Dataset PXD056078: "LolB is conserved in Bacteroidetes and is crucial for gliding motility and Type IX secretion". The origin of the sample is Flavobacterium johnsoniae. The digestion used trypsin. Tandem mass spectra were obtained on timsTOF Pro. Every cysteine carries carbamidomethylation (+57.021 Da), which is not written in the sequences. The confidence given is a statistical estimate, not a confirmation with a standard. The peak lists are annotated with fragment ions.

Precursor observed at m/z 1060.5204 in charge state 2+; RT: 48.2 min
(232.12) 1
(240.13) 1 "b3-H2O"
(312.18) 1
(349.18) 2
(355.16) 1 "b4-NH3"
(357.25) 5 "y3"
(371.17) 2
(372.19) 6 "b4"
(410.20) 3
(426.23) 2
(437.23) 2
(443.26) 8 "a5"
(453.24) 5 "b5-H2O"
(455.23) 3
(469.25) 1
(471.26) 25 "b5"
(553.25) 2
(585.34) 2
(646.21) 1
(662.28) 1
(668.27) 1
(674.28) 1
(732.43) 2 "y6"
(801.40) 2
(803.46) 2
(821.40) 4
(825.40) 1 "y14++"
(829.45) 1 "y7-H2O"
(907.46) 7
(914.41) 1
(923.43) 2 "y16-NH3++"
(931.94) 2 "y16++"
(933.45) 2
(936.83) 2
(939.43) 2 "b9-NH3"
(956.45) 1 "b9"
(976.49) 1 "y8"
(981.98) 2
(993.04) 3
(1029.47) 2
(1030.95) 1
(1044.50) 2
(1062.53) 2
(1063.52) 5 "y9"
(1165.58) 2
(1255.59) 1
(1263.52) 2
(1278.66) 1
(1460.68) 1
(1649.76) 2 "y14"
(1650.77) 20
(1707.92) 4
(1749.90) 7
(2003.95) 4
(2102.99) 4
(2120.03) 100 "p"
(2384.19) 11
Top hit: GTVNVPCDLTSEDFDLPLK
Certainty: 90%
Chemical formula: C92H146N22O33S | Calculated mass: 2119.0143 Da | Intensity explained: 60% | Bond coverage: 8 of 18 | Observed mass: 2119.026 Da | Stretches of unproven order: G1-V3, P6-L9, E12-D13, F14-L16, P17-K19